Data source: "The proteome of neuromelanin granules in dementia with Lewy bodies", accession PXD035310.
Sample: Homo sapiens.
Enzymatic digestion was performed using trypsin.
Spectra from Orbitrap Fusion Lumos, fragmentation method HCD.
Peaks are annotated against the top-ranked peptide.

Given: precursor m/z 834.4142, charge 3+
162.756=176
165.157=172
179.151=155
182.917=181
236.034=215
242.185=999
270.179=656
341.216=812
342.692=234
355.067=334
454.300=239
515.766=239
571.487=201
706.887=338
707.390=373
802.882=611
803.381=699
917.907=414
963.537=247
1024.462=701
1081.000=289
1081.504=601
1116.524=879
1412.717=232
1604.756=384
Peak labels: a_2 = 242.185; b_2 = 270.179; b_3 = 341.216; b_4 = 454.300; y_14++ = 802.882; y_14++ iso1 = 803.381; y_16++ = 917.907; y_18++ = 1024.462; y_19++ = 1081.000; y_19++ iso1 = 1081.504; y_20++ = 1116.524; y_14 = 1604.756
Potential peptides:
- (+57.02)-VIAINVDDPDAANYNDINDVKR	very weak, 35%
- other	moderate, 65%